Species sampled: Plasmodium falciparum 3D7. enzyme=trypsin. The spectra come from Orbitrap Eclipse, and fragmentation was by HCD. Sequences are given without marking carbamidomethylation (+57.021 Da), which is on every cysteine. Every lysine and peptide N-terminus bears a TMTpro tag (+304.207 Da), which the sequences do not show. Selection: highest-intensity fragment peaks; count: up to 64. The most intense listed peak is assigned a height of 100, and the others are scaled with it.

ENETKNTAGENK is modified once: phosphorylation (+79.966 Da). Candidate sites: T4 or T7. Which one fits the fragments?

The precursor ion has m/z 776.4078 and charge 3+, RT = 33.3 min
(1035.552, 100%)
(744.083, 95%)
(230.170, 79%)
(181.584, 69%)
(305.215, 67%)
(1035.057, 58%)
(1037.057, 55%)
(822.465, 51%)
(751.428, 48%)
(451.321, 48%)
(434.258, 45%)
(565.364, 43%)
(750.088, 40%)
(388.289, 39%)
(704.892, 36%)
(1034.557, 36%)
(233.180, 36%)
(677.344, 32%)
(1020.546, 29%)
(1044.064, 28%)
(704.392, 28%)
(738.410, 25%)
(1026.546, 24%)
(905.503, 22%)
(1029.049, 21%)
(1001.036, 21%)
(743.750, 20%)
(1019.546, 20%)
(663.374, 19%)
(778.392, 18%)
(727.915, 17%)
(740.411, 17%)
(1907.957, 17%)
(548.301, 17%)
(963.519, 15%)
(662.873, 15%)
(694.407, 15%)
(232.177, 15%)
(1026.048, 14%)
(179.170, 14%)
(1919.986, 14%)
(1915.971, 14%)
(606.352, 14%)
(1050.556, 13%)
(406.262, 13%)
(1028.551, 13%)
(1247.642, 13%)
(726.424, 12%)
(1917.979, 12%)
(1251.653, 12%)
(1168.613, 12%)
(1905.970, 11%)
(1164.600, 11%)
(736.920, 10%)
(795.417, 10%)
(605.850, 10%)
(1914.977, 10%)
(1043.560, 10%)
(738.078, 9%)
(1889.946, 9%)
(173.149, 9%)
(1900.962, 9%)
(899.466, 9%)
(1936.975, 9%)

Localization to T7 is in line with b5²⁺ at 605.850, b6²⁺ at 662.873 and b4 at 778.392; localization to T4 is not. Site = T7; peptide = ENETKNT[+79.9663]AGENK.

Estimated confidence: 99%
Annotation: tag ion = 305.215, a1 = 406.262, b1 = 434.258, y1 = 451.321, b2 = 548.301, y2 = 565.364, b5²⁺ = 605.850, b5²⁺ iso1 = 606.352, b6²⁺ = 662.873, b6²⁺ iso1 = 663.374, b3 = 677.344, y3 = 694.407, b7-H3PO4²⁺ = 704.392, b7-H3PO4²⁺ iso1 = 704.892, y8-H3PO4²⁺ = 726.424, prec-H3PO4³⁺ = 743.750, y4 = 751.428, b4 = 778.392, y5 = 822.465, y6-H3PO4 = 905.503, y7-H3PO4 = 1019.546